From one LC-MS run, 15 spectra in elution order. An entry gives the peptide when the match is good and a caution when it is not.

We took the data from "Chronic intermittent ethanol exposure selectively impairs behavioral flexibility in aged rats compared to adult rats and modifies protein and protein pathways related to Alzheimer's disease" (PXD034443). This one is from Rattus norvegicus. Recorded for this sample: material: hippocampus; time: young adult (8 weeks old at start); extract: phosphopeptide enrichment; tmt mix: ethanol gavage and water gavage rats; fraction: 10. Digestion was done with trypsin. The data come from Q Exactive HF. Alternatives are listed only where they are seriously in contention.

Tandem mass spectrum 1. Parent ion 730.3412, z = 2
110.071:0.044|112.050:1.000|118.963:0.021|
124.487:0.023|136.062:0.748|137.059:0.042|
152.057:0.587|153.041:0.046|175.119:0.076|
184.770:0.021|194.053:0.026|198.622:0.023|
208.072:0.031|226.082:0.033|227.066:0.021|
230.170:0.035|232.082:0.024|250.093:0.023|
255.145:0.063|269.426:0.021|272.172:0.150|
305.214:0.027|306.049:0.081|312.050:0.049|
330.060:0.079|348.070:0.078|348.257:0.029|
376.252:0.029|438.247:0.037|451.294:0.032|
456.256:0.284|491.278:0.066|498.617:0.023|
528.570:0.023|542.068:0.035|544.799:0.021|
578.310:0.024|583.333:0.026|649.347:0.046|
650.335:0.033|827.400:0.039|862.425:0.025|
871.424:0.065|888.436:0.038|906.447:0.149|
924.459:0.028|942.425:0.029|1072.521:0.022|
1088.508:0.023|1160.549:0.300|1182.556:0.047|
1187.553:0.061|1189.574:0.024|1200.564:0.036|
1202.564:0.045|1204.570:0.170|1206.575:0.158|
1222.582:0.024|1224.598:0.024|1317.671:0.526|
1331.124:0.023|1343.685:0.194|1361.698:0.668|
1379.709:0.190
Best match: [TMTpro]-ADSASTS[Phospho]PSPR
Probability: 60%
Not ruled out: [TMTpro]-ADSAS[Phospho]TSPSPR (confidence 10%); [TMTpro]-ADSASTSPS[Phospho]PR (confidence 10%); [TMTpro]-ADSAST[Phospho]SPSPR (confidence 5%)
These differ only in where the modification sits.
Peak labels, assuming the first: y4 at 456.256; y2 at 272.172; b7-98 at 906.447; y1 at 175.119; b2 at 491.278; y9-98 at 871.424; y2-17 at 255.145; b4 at 649.347; y4-18 at 438.247; a1 at 348.257; b1 at 376.252; intact tag at 305.214; b3 at 578.310

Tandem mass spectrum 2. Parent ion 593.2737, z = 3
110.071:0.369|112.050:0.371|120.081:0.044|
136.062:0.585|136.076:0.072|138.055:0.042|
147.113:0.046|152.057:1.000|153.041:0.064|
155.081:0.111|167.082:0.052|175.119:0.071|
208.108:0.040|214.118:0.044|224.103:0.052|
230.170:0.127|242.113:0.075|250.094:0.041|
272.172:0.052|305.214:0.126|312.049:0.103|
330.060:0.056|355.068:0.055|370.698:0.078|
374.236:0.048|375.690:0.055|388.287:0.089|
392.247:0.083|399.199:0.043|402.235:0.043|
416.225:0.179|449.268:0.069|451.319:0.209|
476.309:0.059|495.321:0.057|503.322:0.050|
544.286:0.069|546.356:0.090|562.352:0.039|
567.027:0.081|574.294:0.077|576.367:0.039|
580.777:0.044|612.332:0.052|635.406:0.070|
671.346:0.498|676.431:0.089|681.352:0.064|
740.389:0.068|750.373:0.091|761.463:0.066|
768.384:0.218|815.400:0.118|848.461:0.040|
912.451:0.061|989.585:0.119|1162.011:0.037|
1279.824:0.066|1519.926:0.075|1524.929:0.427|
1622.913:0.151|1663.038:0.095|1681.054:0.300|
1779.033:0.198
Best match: [TMTpro]-SGYSS[Phospho]PGSPGTPGSR
Probability: 60%
Not ruled out: [TMTpro]-SGYS[Phospho]SPGSPGTPGSR (confidence 40%)
These differ only in where the modification sits.
Peak labels, assuming the first: y7 at 671.346; b5-98 at 768.384; y4 at 416.225; intact tag at 305.214; y9 at 815.400; b1 at 392.247; y6 at 574.294; int PGS at 242.113; Y immonium at 136.076; y1 at 175.119; b2 at 449.268; b4-18 at 681.352; y10 at 912.451; int PGS-18 at 224.103; b3 at 612.332; y4-17 at 399.199

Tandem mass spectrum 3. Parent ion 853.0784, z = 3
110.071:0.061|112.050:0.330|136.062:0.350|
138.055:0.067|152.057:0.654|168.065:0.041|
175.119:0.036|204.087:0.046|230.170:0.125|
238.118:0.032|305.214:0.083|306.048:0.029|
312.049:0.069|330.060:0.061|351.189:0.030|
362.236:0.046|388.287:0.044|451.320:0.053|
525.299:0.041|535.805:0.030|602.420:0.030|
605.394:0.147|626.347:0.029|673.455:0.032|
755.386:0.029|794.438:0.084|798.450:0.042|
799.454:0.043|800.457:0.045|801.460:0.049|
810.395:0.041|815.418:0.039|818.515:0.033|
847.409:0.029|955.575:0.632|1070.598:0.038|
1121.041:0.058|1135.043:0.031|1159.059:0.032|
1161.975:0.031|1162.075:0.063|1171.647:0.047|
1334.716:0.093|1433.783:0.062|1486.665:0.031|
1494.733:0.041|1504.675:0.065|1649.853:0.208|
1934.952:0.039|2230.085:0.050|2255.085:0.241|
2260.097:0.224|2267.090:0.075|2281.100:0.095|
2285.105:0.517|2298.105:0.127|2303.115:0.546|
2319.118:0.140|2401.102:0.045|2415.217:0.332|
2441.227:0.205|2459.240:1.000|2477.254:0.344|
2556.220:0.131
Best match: [TMTpro]-GYTS[Phospho]DSEVYTDHGRPGK[TMTpro]
Probability: 95%
Peak labels: y6 at 955.575; y12 at 1649.853; y3 at 605.394; y9 at 1334.716; intact tag at 305.214; b11-98 at 1504.675; y10 at 1433.783; H immonium at 110.071; y1 at 451.320; y8 at 1171.647; b1 at 362.236; b2 at 525.299; b5-98 at 810.395; y15-98 at 1934.952; y7 at 1070.598; y5 at 818.515; y7(2+) at 535.805; int HGR at 351.189; b3 at 626.347; p-17(3+) at 847.409

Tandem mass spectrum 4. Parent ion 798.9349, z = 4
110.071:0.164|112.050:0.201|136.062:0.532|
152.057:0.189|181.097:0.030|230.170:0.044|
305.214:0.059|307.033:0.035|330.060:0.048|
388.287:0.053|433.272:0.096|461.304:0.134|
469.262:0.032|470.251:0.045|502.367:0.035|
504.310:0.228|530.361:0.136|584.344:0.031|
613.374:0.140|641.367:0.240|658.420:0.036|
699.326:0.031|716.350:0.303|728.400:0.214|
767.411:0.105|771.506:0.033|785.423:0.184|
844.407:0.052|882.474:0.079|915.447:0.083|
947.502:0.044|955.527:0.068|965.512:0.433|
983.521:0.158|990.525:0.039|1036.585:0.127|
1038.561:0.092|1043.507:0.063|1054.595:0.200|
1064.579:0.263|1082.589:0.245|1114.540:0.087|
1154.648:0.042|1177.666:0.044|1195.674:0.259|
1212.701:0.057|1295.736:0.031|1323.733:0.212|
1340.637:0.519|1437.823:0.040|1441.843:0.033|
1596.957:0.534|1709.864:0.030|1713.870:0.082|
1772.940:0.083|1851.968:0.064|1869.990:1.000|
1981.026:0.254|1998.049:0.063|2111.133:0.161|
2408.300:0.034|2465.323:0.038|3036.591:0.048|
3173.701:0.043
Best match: [TMTpro]-QAHSGPTVLQPK[TMTpro]PEAQAQPQMQGR
Probability: 99%
Peak labels: y14 at 1869.990; y12 at 1340.637; b7-18 at 965.512; y6 at 716.350; b8-18 at 1064.579; b9 at 1195.674; y15-17 at 1981.026; b8 at 1082.589; b3 at 641.367; b2 at 504.310; b4 at 728.400; b10 at 1323.733; a8 at 1054.595; b5 at 785.423; H immonium at 110.071; y16 at 2111.133; b7 at 983.521; a3 at 613.374; int PK[TMTpro] at 530.361; b5-18 at 767.411; b1 at 433.272; y10 at 1114.540; y13 at 1772.940; y8 at 915.447; b6 at 882.474; a7 at 955.527; y14-18 at 1851.968; y9 at 1043.507; y15 at 1998.049; intact tag at 305.214; y7 at 844.407; b9-18 at 1177.666; y15-18(2+) at 990.525; y20 at 2465.323; int QPK[TMTpro] at 658.420; int PK[TMTpro]-28 at 502.367; y19 at 2408.300; int LQPK[TMTpro] at 771.506; y6-17 at 699.326; a10 at 1295.736

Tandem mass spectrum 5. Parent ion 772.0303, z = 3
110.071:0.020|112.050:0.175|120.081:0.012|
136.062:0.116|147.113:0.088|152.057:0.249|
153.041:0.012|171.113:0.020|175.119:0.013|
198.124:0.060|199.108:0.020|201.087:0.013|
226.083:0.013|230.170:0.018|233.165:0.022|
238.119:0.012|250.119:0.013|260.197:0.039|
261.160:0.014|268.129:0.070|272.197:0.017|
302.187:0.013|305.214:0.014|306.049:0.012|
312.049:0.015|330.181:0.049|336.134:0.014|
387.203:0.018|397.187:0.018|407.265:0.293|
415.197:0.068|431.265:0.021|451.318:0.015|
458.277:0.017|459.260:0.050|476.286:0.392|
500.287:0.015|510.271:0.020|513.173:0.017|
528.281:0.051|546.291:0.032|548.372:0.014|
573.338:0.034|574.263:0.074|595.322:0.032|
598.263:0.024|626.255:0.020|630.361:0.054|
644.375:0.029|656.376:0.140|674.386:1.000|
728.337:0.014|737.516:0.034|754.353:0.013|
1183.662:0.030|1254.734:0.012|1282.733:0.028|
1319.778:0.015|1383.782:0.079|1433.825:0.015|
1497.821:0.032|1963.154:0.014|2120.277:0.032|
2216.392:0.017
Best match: [TMTpro]-K[TMTpro]PDSM[Oxidation]VTNS[Phospho]STENEA
Probability: 40%
Not ruled out: [TMTpro]-K[TMTpro]PDSM[Oxidation]VTNSS[Phospho]TENEA (confidence 35%); [TMTpro]-K[TMTpro]PDSM[Oxidation]VTNSST[Phospho]ENEA (confidence 15%)
These differ only in where the modification sits.
Peak labels, assuming the first: b7 at 1383.782; b1 at 737.516; b8 at 1497.821; b5 at 1183.662; b6 at 1282.733; b7-64 at 1319.778; b8-64 at 1433.825; intact tag at 305.214; y2-18 at 201.087; a6 at 1254.734

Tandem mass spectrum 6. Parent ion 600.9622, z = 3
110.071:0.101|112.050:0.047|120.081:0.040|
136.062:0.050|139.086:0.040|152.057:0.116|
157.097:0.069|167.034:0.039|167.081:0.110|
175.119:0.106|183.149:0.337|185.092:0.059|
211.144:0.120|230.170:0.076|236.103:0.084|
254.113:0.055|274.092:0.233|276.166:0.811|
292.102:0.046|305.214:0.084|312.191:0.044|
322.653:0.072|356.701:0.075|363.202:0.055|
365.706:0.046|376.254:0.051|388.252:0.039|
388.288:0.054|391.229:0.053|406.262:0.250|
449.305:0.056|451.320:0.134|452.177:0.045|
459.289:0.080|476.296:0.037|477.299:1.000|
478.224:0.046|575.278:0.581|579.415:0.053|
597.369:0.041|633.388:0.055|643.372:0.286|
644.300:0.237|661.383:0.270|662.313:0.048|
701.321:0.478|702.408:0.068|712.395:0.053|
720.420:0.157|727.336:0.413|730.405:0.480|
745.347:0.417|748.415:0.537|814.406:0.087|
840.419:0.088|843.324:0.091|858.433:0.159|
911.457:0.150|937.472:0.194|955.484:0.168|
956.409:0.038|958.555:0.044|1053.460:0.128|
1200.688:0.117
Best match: [TMTpro]-TAPSSPLTS[Phospho]PSDTR
Probability: 95%
Peak labels: b2 at 477.299; y2 at 276.166; y5 at 575.278; b5 at 748.415; b5-18 at 730.405; y7-98 at 745.347; int PL-28 at 183.149; b4-18 at 643.372; b4 at 661.383; b1 at 406.262; y6-98 at 644.300; y9-98 at 955.484; y8-98 at 858.433; a5 at 720.420; y9 at 1053.460; int PL at 211.144; int PS-18 at 167.081; y1 at 175.119; y7 at 843.324; intact tag at 305.214; b2-18 at 459.289; y6-98(2+) at 322.653; int PS-28 at 157.097; int PS at 185.092; a2 at 449.305; a4 at 633.388; y4 at 478.224; int PLT at 312.191; b7 at 958.555; y8 at 956.409

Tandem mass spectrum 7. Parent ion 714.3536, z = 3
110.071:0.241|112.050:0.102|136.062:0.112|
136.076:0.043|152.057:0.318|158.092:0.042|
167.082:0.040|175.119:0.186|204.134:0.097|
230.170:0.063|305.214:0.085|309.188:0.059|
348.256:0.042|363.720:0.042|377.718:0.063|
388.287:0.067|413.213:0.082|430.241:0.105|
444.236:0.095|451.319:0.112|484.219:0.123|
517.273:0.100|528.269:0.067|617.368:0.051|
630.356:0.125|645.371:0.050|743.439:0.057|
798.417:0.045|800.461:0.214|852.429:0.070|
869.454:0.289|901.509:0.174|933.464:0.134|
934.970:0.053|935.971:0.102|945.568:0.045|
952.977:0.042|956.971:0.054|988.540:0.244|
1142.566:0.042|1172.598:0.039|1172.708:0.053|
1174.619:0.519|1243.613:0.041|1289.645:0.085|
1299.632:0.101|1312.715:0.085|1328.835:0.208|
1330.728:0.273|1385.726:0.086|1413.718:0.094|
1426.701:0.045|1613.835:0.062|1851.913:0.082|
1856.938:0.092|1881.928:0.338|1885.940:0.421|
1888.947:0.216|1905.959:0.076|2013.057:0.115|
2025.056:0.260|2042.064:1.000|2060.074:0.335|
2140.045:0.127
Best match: [TMTpro]-RSS[Phospho]HDWSTGLLSPSAR
Probability: 50%
Not ruled out: [TMTpro]-RS[Phospho]SHDWSTGLLSPSAR (confidence 45%)
These differ only in where the modification sits.
Peak labels, assuming the first: y11 at 1174.619; b5-98 at 869.454; y10 at 988.540; H immonium at 110.071; y8 at 800.461; y1 at 175.119; y9 at 901.509; y6 at 630.356; b5(2+) at 484.219; y4 at 430.241; y5 at 517.273; b10-98 at 1413.718; intact tag at 305.214; y12 at 1289.645; y4-17 at 413.213; b6-98(2+) at 528.269; b4-98(2+) at 377.718; b12-98 at 1613.835; b3-98(2+) at 309.188; y7 at 743.439; b3-98 at 617.368; y13 at 1426.701; b7-98 at 1142.566; y1-17 at 158.092; b8-98 at 1243.613

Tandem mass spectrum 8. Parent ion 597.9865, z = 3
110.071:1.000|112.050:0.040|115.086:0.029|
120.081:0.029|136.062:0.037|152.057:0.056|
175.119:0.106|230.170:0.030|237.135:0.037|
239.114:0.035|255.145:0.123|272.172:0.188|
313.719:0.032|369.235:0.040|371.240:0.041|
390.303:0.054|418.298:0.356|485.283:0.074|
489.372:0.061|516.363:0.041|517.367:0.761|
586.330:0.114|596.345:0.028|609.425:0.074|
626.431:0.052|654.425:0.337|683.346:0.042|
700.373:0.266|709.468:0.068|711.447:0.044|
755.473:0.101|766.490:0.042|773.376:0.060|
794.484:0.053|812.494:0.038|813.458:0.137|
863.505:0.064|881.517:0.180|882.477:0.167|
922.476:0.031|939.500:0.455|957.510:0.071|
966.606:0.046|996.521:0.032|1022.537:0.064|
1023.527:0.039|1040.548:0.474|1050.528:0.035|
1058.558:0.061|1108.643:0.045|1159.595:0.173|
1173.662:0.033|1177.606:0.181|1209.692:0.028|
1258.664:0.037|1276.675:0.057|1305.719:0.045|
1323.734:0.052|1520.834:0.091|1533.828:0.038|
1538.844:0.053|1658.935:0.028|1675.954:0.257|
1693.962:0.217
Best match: [TMTpro]-LVHTGS[Phospho]LNTNVPR
Probability: 99%
Peak labels: H immonium at 110.071; b2 at 517.367; y10-98 at 1040.548; y9-98 at 939.500; b1 at 418.298; b3 at 654.425; y6 at 700.373; y2 at 272.172; y11-98 at 1177.606; b6-98 at 881.517; y8-98 at 882.477; y7 at 813.458; y2-17 at 255.145; y5 at 586.330; y1 at 175.119; b4 at 755.473; y4 at 485.283; a2 at 489.372; y12-98 at 1276.675; a1 at 390.303; b5-18 at 794.484; a3 at 626.431; b10-98 at 1323.734; b8-98 at 1108.643; y6-17 at 683.346; y3 at 371.240; b4-18(2+) at 369.235; b5 at 812.494; int VH at 237.135; int HT at 239.114; b9-98 at 1209.692

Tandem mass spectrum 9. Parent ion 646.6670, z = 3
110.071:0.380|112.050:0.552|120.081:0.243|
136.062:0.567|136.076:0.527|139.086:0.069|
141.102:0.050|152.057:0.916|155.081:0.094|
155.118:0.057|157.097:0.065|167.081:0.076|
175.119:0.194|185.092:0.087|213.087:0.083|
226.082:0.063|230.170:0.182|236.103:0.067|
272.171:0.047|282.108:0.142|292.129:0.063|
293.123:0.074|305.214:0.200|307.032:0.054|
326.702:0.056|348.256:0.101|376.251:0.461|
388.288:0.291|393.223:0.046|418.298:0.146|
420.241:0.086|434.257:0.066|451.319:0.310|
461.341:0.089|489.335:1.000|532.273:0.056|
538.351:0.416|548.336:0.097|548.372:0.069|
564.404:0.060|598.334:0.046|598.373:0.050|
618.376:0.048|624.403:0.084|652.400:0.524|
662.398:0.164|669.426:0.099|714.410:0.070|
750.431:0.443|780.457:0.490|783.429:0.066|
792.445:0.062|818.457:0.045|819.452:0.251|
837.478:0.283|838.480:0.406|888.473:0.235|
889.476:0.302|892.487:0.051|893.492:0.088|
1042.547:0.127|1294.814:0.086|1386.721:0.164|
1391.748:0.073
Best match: [TMTpro]-AIYQGPSS[Phospho]PDK[TMTpro]S
Probability: 90%
Not ruled out: [TMTpro]-AIYQGPS[Phospho]SPDK[TMTpro]S (confidence 10%)
These differ only in where the modification sits.
Peak labels, assuming the first: b2 at 489.335; Y immonium at 136.076; b3 at 652.400; b4 at 780.457; b1 at 376.251; y4 at 750.431; y2 at 538.351; b5 at 837.478; y5-98 at 819.452; intact tag at 305.214; a1 at 348.256; a2 at 461.341; a3 at 624.403

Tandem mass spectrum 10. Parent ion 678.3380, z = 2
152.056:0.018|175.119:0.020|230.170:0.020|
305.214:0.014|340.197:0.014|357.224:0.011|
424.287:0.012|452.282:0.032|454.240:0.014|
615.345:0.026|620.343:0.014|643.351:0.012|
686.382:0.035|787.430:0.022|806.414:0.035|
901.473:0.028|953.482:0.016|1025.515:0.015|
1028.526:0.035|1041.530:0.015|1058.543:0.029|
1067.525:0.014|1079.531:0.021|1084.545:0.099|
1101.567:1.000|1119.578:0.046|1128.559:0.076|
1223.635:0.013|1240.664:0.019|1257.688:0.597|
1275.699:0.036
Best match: [TMTpro]-FYATNLS[Phospho]R
Probability: 90%
Peak labels: b3 at 686.382; y7-98 at 806.414; b1 at 452.282; b5 at 901.473; b2 at 615.345; b4 at 787.430; y1 at 175.119; intact tag at 305.214; y6-98 at 643.351; a1 at 424.287; y3-98 at 357.224

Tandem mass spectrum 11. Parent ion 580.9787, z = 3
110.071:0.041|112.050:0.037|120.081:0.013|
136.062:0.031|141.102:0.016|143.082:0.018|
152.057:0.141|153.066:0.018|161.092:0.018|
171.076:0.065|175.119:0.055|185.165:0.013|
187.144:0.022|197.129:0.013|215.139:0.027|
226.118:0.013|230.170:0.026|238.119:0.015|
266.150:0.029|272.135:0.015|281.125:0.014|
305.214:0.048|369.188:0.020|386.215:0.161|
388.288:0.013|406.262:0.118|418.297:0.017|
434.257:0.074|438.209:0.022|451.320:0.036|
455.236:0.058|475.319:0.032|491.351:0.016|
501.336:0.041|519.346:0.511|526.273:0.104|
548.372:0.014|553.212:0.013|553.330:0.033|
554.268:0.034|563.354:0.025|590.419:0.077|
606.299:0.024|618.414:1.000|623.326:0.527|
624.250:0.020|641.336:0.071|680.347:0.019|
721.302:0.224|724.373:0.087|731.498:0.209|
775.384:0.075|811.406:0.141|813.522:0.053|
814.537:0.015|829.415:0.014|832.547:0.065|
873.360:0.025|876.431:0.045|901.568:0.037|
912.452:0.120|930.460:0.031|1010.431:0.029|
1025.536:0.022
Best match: [TMTpro]-TLVITSTPAS[Phospho]PNR
Probability: 99%
Peak labels: b3 at 618.414; y6-98 at 623.326; b2 at 519.346; y6 at 721.302; b4 at 731.498; y3 at 386.215; y8-98 at 811.406; y9-98 at 912.452; b1 at 406.262; y5-98 at 526.273; y7-98 at 724.373; a3 at 590.419; b5 at 832.547; y4-98 at 455.236; y1 at 175.119; intact tag at 305.214; b2-18 at 501.336; b6-18 at 901.568; y9 at 1010.431; int IT at 215.139; y10-98 at 1025.536; int IT-28 at 187.144; y3-17 at 369.188; y5 at 624.250; a2 at 491.351; y2-17 at 272.135; b5-18 at 814.537; y4 at 553.212; int IT-18 at 197.129

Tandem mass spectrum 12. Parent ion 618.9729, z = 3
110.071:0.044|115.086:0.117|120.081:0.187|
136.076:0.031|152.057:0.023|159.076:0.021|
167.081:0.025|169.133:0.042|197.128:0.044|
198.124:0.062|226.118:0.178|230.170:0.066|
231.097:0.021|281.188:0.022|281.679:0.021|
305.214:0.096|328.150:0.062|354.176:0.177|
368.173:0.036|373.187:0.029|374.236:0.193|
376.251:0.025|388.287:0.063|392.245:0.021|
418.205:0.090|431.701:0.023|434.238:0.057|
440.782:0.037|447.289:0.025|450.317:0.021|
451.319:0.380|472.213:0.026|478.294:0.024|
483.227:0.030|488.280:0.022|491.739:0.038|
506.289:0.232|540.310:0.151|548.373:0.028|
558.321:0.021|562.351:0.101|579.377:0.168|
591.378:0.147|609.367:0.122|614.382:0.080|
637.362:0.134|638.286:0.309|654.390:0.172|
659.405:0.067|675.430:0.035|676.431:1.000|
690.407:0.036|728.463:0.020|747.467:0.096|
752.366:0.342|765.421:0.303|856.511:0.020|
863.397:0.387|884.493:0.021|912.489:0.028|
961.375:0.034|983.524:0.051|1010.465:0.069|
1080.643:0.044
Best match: [TMTpro]-S[Phospho]PS[Phospho]PQFAPQK[TMTpro]
Probability: 99%
Peak labels: y3 at 676.431; b5-98 at 863.397; y1 at 451.319; b3-98 at 638.286; y4(2+) at 374.236; F immonium at 120.081; int PQ at 226.118; y2 at 579.377; y2-17 at 562.351; intact tag at 305.214; y4 at 747.467; b6-98 at 1010.465; y3-17 at 659.405; int PQ-28 at 198.124; b5 at 961.375; int PQF at 373.187; b1 at 472.213; y2-17(2+) at 281.679

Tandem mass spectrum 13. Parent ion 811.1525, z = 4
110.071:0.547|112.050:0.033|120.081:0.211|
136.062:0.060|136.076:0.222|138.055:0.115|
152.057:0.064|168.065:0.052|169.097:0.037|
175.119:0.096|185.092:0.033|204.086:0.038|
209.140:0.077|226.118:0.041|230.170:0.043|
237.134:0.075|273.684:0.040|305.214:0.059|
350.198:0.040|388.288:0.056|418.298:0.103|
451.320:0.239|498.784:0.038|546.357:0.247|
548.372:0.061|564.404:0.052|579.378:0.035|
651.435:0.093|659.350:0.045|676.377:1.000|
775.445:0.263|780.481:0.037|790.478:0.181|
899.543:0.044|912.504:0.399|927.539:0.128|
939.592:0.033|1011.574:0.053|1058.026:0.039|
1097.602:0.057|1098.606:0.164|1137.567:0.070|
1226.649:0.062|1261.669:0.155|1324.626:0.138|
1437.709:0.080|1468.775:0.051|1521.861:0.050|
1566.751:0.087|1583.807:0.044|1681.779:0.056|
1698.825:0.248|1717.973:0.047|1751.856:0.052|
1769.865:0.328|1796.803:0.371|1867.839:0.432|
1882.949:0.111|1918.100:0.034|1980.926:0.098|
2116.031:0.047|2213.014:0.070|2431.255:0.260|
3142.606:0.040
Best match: [TMTpro]-LQPFHS[Phospho]TELEDDAIYSVHVPAGLYR
Probability: 95%
Peak labels: y6 at 676.377; H immonium at 110.071; b13 at 1867.839; y8 at 912.504; b12 at 1796.803; b13-98 at 1769.865; y7 at 775.445; b12-98 at 1698.825; b2 at 546.357; Y immonium at 136.076; F immonium at 120.081; b4 at 790.478; y10 at 1098.606; y11 at 1261.669; b8 at 1324.626; b5 at 927.539; b14-98 at 1882.949; b1 at 418.298; b14 at 1980.926; y1 at 175.119; b10 at 1566.751; b9 at 1437.709; int VH-28 at 209.140; int VH at 237.134; b16-18 at 2213.014; b8-98 at 1226.649; intact tag at 305.214; b7-98 at 1097.602; b11 at 1681.779; y9 at 1011.574; b10-98 at 1468.775; y6-17 at 659.350; a5 at 899.543; b11-98 at 1583.807; int QP at 226.118; b6-98(2+) at 498.784; int PA at 169.097

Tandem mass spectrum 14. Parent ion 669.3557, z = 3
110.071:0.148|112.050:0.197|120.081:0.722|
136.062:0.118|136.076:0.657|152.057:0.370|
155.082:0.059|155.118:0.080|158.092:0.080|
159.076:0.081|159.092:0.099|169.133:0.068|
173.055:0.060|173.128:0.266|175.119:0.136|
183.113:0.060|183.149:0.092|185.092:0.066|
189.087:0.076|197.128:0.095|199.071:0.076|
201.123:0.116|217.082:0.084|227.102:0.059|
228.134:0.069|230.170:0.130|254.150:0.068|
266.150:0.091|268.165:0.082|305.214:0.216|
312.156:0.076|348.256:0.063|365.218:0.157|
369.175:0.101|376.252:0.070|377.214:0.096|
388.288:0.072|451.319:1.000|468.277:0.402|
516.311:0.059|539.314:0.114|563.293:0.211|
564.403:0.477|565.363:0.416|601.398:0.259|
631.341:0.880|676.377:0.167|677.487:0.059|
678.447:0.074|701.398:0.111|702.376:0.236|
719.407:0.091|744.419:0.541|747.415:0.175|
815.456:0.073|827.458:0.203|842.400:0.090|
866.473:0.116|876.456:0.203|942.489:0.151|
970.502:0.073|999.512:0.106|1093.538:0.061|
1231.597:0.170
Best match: [TMTpro]-YYPVDGYS[Phospho]LLK[TMTpro]
Probability: 95%
Peak labels: y1 at 451.319; b2 at 631.341; Y immonium at 136.076; y2 at 564.403; b1 at 468.277; intact tag at 305.214; b4 at 827.458; b8-98 at 1231.597; b5 at 942.489; b6 at 999.512; int PVDG at 369.175; int PVD at 312.156; y3 at 677.487

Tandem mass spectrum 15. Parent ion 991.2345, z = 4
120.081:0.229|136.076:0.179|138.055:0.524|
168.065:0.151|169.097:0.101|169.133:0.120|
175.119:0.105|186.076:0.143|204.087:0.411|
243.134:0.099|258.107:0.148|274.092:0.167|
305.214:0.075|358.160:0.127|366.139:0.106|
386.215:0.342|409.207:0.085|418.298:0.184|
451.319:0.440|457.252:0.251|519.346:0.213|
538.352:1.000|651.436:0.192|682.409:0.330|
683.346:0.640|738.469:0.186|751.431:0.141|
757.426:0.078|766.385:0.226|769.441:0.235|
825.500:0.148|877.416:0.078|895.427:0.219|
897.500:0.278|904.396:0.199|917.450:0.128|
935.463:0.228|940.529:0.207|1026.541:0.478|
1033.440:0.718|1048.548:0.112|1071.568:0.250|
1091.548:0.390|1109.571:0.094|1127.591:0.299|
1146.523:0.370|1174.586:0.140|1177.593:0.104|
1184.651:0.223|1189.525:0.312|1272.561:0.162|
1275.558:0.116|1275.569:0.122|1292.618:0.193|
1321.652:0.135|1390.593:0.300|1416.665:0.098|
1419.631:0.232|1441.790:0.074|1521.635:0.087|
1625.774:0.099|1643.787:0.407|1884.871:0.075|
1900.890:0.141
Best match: [TMTpro]-TT[Phospho]TSEELEDMLESGNPAIFASGIIMDSSISK[TMTpro]
Probability: 30%
Not ruled out: [TMTpro]-TTT[Phospho]SEELEDMLESGNPAIFASGIIMDSSISK[TMTpro] (confidence 30%); [TMTpro]-TTTS[Phospho]EELEDMLESGNPAIFASGIIMDSSISK[TMTpro] (confidence 30%); [TMTpro]-T[Phospho]TTSEELEDMLESGNPAIFASGIIMDSSISK[TMTpro] (confidence 10%)
These differ only in where the modification sits.
Peak labels, assuming the first: y2 at 538.352; b6 at 1033.440; y1 at 451.319; b7 at 1146.523; b9 at 1390.593; y7 at 1071.568; F immonium at 120.081; b6-98 at 935.463; y8 at 1184.651; y6 at 940.529; b5 at 904.396; b9-98 at 1292.618; y3 at 651.436; y4 at 738.469; y5 at 825.500; int LED at 358.160; b8 at 1275.569; b7-98 at 1048.548; b8-98 at 1177.593; b10 at 1521.635; intact tag at 305.214; y11 at 1441.790